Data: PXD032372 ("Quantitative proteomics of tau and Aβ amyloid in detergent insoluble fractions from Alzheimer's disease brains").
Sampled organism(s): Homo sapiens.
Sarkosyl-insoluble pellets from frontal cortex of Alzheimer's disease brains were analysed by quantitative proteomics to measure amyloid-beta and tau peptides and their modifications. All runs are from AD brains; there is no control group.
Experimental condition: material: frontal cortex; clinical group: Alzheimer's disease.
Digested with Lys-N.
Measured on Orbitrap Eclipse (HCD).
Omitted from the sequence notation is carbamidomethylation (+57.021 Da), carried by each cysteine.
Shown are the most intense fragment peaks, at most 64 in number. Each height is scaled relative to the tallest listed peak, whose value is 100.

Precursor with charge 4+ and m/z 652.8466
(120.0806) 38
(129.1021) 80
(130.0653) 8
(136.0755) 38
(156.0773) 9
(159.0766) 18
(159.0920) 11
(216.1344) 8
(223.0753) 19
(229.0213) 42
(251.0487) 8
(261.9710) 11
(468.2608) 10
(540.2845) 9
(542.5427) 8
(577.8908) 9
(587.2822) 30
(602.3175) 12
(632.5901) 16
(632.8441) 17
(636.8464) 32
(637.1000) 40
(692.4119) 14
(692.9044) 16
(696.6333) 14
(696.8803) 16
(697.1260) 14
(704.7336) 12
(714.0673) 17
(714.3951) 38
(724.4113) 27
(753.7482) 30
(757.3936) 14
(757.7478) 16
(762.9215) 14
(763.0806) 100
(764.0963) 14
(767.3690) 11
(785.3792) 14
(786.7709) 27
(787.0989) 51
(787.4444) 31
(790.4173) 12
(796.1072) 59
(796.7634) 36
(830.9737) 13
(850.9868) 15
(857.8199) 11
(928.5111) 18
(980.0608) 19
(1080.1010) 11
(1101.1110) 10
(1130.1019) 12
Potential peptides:
- KSQGGEPTYNVAVGRAGRVLVFVM[Oxidation]G	strong
Theoretical neutral mass: 2607.3591 Da; Bonds covered: 8 of 24
Labelled peaks:
m/z 120.0806: imm(F)
m/z 136.0755: imm(Y)
m/z 159.0766: y2-CH4SO
m/z 216.1344: b2
m/z 223.0753: y2
m/z 587.2822: b6
m/z 636.8464: precursor-CH4SO++++
m/z 637.1000: precursor-CH4SO++++ 13C
m/z 692.4119: y14-CH4SO++
m/z 714.0673: b21+++
m/z 714.3951: b21+++ 13C
m/z 724.4113: y14++
m/z 763.0806: b22+++
m/z 767.3690: b8-H2O
m/z 785.3792: b8
m/z 796.1072: b23+++
m/z 830.9737: y16++